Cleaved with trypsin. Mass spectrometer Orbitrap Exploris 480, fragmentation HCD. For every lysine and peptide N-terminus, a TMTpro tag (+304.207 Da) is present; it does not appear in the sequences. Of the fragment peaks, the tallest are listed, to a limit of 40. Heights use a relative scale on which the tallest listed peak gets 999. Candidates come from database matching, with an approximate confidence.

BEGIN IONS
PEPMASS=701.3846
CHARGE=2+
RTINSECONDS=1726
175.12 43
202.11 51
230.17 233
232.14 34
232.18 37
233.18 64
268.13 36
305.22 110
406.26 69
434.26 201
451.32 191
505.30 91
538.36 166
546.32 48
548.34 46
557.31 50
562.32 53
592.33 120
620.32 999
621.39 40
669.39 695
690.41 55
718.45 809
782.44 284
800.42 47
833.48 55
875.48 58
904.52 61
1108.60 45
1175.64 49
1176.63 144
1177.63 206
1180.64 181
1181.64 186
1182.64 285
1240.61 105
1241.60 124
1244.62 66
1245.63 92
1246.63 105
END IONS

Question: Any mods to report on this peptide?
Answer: Yep: oxidation on M5.

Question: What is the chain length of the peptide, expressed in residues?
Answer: Number of residues: 7.

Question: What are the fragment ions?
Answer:
m/z 451.32: y1 +K
m/z 538.36: y2 +S
m/z 782.44: y4 +PM[Oxidation]
m/z 434.26: b1 +E
m/z 505.30: b2 +A
m/z 620.32: b3 +D
m/z 621.39: y3-64
m/z 718.45: y4-64
m/z 833.48: y5-64
m/z 904.52: y6-64
m/z 800.42: b5-64
m/z 406.26: a1
m/z 592.33: a3
m/z 669.39: precursor-64(2+)
m/z 305.22: tag ion

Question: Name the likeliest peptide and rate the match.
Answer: EADPM[Oxidation]SK, 0.99

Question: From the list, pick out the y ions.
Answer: y1, y2 and y4.